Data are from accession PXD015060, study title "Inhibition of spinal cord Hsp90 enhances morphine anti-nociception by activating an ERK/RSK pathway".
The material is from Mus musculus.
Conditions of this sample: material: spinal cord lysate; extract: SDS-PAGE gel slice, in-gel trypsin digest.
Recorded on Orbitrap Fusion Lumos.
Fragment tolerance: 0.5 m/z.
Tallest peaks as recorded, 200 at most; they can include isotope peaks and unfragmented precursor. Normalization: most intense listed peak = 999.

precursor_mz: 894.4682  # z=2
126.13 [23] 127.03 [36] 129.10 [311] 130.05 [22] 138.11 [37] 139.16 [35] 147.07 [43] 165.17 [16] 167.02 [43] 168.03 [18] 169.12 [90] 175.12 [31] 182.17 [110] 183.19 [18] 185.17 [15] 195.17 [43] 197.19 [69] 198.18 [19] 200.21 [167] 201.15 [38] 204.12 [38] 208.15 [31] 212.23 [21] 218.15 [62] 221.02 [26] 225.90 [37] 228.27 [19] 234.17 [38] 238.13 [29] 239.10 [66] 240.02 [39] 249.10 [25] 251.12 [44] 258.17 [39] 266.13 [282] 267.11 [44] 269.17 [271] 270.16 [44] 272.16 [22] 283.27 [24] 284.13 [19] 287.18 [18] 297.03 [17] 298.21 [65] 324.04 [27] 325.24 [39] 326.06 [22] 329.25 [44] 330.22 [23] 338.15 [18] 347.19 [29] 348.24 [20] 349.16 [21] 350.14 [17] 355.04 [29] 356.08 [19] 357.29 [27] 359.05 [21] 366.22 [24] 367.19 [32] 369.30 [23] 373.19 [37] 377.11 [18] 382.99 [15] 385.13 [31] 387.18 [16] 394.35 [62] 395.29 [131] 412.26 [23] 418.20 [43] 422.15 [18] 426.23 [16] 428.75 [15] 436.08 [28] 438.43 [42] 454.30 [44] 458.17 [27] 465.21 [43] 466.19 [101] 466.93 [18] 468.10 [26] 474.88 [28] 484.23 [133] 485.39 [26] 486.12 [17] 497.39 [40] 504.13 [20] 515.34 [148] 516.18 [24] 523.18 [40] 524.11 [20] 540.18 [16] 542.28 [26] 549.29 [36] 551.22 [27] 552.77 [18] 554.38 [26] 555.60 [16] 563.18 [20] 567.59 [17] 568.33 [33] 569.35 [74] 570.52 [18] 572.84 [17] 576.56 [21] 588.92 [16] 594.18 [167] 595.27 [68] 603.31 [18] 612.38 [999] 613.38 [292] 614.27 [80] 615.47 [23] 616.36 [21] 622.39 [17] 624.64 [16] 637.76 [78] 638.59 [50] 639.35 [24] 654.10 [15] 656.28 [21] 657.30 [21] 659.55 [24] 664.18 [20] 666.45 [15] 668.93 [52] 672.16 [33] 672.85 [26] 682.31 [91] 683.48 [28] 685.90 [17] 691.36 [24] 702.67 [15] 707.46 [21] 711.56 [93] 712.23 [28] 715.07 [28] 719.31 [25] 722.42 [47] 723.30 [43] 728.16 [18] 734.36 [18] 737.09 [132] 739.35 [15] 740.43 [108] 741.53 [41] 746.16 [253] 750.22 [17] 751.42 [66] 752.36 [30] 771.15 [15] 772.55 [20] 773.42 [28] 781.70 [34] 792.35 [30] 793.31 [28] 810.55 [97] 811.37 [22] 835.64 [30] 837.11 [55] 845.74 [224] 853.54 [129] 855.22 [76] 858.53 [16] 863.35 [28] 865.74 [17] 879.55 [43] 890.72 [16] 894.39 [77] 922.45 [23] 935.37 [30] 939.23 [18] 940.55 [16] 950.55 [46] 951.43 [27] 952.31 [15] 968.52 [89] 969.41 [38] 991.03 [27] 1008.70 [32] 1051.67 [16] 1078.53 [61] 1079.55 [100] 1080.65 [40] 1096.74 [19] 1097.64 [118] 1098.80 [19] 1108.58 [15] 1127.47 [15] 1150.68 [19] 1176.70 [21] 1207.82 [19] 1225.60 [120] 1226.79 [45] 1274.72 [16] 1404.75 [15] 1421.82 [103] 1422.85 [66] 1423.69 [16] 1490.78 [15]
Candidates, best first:
#1 AKS(+79.97)PVKEDIKPPAEAK | confident, 99%
Chemical formula: C76H131N20O27P; Calculated mass: 1786.9230 Da; Error: -0.7 ppm; Intensity explained: 41%; Bond coverage: 13 of 15; Taxon: Mus musculus
Fragment ions: 147.07 y(1), 218.15 y(2), 347.19 y(3), 418.20 y(4), 515.34 y(5), 612.38 y(6), 740.43 y(7), 853.54 y(8), 968.52 y(9), 1097.64 y(10), 1225.60 y(11), 1421.82 y(13), 711.56 y(13)²⁺, 200.21 b(2), 367.19 b(3), 691.36 b(6), 935.37 b(8), 1176.70 b(10), 129.10 y(1)-H2O, 329.25 y(3)-H2O, 1079.55 y(10)-H2O, 746.16 y(14)-H3PO4²⁺, 182.17 b(2)-H2O, 269.17 b(3)-H3PO4, 349.16 b(3)-H2O, 366.22 b(4)-H3PO4, 737.09 b(14)-H3PO4²⁺, 845.74 precursor-H3PO4²⁺, 516.18 y(5) 13C, 741.53 y(7) 13C, 969.41 y(9) 13C, 1098.80 y(10) 13C, 1226.79 y(11) 13C, 1422.85 y(13) 13C